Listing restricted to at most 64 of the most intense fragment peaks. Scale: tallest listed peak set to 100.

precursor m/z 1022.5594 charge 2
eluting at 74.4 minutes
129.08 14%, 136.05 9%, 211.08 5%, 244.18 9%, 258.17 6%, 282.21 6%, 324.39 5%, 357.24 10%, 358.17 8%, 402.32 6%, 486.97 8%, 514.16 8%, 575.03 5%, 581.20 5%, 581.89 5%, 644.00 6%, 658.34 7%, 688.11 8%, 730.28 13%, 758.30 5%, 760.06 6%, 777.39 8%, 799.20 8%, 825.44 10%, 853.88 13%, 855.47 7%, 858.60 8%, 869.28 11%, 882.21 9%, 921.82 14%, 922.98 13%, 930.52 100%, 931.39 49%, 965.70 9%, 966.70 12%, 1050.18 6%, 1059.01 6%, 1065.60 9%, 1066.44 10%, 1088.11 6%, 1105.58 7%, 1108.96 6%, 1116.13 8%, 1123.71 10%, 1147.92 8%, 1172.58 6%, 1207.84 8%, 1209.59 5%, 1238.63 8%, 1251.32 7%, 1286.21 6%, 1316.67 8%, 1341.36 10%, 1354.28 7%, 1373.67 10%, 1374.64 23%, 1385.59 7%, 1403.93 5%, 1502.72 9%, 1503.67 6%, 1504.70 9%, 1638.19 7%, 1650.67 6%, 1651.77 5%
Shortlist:
1. LAPLFEGGSSELLNKEIAR [near certain, 99%]
Modified residues: none
Calculated mass: 2043.1001 Da
Error: +2.0 ppm
Marked peaks: 930.52: y17++; 730.28: y6; 825.44: y7-H2O or y15++; 1373.67: y13; 1502.72: y14; 882.21: y16++; 514.16: a5; 1316.67: y12; 1172.58: y10; 282.21: b3; 1503.67: y14 M+1

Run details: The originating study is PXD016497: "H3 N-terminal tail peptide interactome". organism=Xenopus laevis. Conditions of this sample: material: egg extract; extract: biotinylated H3.3 N-terminal tail peptide pull-down, streptavidin beads. The peptides come from proteins digested with trypsin. Spectra from Orbitrap Fusion, fragmentation method HCD. Expect fragment mass errors of up to 0.5 m/z.